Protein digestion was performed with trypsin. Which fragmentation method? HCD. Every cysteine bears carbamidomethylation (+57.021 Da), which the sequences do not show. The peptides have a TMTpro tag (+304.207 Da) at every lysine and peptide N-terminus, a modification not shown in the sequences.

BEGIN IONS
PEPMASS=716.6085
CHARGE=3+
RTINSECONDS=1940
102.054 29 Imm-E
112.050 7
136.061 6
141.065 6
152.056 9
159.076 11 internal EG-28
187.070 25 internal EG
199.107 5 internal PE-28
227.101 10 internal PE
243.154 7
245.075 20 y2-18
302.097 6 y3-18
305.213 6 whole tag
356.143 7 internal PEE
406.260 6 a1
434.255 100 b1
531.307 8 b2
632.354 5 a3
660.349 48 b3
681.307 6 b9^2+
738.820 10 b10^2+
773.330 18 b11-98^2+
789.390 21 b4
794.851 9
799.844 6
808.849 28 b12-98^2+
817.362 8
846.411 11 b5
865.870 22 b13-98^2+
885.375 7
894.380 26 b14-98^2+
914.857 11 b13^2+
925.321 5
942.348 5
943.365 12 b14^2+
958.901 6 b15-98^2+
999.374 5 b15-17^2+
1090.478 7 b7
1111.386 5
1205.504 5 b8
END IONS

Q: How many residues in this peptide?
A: Number of residues: 16.

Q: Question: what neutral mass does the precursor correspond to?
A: 2146.804 Da; that is (m/z − 1.00728) times 3.

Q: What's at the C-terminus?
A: Aspartate, written D.

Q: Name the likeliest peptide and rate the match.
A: EPEEGEDDRDS(+79.97)ANGED
How sure: 0.99

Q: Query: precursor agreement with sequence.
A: m/z calculated: 716.6118. Resulting error: -4.6 ppm.

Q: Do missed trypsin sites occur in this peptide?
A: Missed cleavage count: 1; located after R9.